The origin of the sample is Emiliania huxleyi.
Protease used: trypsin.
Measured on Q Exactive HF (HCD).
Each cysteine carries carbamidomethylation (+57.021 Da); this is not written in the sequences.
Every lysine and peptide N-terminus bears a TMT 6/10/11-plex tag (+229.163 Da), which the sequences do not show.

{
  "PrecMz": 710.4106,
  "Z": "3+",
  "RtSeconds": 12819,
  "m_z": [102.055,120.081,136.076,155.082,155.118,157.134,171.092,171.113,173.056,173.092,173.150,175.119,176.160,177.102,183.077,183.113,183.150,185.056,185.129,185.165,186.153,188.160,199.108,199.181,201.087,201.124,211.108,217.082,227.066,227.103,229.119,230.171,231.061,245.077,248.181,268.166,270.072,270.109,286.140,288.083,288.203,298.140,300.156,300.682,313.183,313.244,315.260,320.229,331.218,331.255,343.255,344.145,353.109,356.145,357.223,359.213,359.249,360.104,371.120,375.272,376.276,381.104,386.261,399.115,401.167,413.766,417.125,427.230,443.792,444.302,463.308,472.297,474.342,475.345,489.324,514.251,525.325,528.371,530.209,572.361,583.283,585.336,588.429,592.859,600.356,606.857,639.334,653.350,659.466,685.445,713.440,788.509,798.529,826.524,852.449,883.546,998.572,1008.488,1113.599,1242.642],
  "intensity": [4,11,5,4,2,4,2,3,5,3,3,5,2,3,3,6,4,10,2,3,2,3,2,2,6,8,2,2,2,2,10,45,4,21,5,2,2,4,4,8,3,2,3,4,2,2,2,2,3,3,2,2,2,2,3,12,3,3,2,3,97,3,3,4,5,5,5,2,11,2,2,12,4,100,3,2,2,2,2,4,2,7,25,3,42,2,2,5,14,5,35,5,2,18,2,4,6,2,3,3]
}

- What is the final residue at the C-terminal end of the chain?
  K, lysine.

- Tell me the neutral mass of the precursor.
  2128.210 Da [(m/z − 1.00728) × 3].

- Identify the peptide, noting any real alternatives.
  ELQLLGDDEVEAIVK
Confidence in the match: 0.99
Other possibilities: none close

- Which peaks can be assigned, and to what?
  102.055	imm. E
157.134	AI-CO internal
171.113	LG internal
173.056	GD internal
173.092	EA-CO internal
183.077	EA-H2O internal
185.129	AI internal
201.087	EA internal
201.124	EV-CO internal
211.108	EV-H2O internal
217.082	DE-CO internal
227.066	DE-H2O internal
229.119	EV internal
230.171	whole tag
231.061	DD internal
245.077	DE internal
286.140	LGD internal
288.083	GDD internal
300.156	VEA internal
331.218	a(1)+
344.145	DEV internal
359.213	b(1)+
359.249	y(1)-NH3+
360.104	DDE internal
376.276	y(1)+
401.167	LGDD internal
417.125	GDDE internal
444.302	a(2)+
472.297	b(2)+
475.345	y(2)+
572.361	a(3)+
588.429	y(3)+
600.356	b(3)+
659.466	y(4)+
685.445	a(4)+
713.440	b(4)+
788.509	y(5)+
798.529	a(5)+
826.524	b(5)+
883.546	b(6)+
998.572	b(7)+
1113.599	b(8)+
1242.642	b(9)+